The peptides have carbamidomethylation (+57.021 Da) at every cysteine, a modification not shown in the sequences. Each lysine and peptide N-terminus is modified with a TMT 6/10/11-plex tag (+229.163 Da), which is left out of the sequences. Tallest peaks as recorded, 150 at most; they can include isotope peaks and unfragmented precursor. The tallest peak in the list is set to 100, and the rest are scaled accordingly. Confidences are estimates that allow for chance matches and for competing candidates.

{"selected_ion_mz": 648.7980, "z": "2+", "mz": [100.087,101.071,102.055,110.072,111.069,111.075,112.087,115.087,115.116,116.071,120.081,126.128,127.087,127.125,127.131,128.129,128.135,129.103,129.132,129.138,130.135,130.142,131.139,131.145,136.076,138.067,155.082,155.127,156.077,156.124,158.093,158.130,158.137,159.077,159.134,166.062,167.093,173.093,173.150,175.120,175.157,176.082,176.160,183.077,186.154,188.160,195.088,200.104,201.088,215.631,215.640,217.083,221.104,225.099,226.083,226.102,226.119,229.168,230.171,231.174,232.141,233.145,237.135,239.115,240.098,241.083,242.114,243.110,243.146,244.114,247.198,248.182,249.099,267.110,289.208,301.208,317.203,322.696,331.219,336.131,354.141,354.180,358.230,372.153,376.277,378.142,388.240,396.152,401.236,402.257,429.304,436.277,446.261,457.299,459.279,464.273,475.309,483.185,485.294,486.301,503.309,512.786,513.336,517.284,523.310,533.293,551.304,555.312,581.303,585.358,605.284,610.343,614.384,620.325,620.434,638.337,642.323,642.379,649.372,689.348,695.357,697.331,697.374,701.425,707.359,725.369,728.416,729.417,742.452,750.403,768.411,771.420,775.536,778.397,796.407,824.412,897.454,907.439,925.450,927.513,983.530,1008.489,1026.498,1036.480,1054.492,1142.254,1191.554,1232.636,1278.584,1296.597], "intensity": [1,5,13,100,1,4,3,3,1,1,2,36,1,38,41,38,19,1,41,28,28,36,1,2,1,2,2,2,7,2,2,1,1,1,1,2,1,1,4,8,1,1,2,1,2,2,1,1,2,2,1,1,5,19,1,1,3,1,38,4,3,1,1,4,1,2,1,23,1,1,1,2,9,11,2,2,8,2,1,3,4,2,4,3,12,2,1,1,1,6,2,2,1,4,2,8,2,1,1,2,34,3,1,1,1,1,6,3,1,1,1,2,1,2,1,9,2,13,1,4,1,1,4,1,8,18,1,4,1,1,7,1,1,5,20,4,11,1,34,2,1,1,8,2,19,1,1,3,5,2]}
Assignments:
y2 +HS	243.11
y3 +E	372.15
b1 +S	317.20
b2 +F	464.27
b3 +S	551.30
b4 +S	638.34
b5 +S	725.37
b6 +A	796.41
b7 +E	925.45
b8 +E	1054.49
b9 +H	1191.55
y2-H2O	225.10
y3-H2O	354.14
y4-H2O	483.19
b2-H2O	446.26
b3-H2O	533.29
b4-H2O	620.33
b5-H2O	707.36
b6-H2O	778.40
b7-H2O	907.44
b8-H2O	1036.48
a1	289.21
a2	436.28
a3	523.31
a4	610.34
a5	697.37
a6	768.41
a7	897.45
a8	1026.50
prec	1296.60
internal SA	159.08
internal AE-CO	173.09
internal AE-H2O	183.08
internal AE	201.09
internal EH-CO	239.12
internal EH-H2O	249.10
internal EH	267.11
internal EEH-H2O	378.14
internal EEH	396.15
immonium E	102.06
immonium H	110.07
immonium F	120.08
intact tag	230.17
tag reporter	126.13
tag reporter	127.13
tag reporter	127.13
tag reporter	128.13
tag reporter	128.14
tag reporter	129.13
tag reporter	129.14
tag reporter	130.14
tag reporter	130.14
tag reporter	131.14
tag reporter	131.15
immonium H isotope	111.08
y2-H2O isotope	226.10
intact tag isotope	231.17
y2 isotope	244.11
Matches: {"SFSSSAEEHS": "99%"}
Modifications: only the fixed ones
Mass error: -1.4 ppm
Share of listed intensity explained: 76%
Protein match: Small glutamine-rich tetratricopeptide repeat-containing protein beta (SGTB, Q96EQ0)
Precursor neutral mass: 1295.581 Da

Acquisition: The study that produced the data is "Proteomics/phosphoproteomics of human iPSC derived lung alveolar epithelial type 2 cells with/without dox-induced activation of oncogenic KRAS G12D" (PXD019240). Species: Homo sapiens. Sample conditions: strain: iPSC line with NKX2-1 GFP and SFTPC tdTomato reporters; material: iPSC-derived alveolar epithelial type 2 cells; genotype: doxycycline-inducible KRAS G12D in AAVS1; extract: whole proteome; tmt mix: doxycycline vs vehicle. Protein cleavage by trypsin. The mass spectrometer used for acquisition was Q Exactive HF-X. Note that fragments of known charge are reported as if singly charged.